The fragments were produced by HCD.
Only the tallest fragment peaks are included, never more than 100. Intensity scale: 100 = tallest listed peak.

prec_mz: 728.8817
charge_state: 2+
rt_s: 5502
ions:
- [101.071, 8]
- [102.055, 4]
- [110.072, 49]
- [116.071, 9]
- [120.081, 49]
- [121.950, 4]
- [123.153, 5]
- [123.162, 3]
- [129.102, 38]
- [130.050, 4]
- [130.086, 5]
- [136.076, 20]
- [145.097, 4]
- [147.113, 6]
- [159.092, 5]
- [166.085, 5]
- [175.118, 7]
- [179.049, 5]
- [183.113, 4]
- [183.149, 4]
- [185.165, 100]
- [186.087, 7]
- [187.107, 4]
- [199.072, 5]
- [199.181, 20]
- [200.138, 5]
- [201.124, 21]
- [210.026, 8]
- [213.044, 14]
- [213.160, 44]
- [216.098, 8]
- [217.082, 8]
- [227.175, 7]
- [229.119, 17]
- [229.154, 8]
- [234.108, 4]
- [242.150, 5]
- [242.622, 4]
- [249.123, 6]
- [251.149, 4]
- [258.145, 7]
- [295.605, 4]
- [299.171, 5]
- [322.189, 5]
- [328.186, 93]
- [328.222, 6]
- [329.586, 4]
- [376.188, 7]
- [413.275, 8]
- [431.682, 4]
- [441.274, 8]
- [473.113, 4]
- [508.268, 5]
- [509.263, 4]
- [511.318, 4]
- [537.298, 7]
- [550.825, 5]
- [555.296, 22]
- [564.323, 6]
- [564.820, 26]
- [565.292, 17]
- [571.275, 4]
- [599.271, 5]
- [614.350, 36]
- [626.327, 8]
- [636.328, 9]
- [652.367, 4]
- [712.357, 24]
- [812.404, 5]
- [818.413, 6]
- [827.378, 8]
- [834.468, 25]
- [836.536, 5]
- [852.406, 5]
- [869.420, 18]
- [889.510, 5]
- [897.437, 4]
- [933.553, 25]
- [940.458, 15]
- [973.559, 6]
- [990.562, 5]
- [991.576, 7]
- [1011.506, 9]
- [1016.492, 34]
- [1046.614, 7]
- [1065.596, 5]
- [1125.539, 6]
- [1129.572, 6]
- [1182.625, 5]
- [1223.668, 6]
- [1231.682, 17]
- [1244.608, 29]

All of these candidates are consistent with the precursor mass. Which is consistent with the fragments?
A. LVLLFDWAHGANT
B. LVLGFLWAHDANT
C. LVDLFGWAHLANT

(C)

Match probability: 99%
Fragment assignments: 185.165 = a2, 328.186 = b3, 110.072 = immonium H, 120.081 = immonium F, 213.160 = b2, 1016.492 = y9, 1244.608 = y11, 201.124 = DL-CO internal, 869.420 = y8, 229.119 = DL internal, 565.292 = y10++, 217.082 = y2-NH3, 216.098 = y2-H2O, 413.275 = a4, 626.327 = y6, 441.274 = b4, 376.188 = DLF internal, 186.087 = AN internal, 1129.572 = y10, 1223.668 = b11, 508.268 = WAHL internal, 852.406 = y8-NH3, 322.189 = AHL internal, 299.171 = LAN internal, 812.404 = y7, 159.092 = immonium W, 251.149 = HL internal, 234.108 = y2, 102.055 = y1-H2O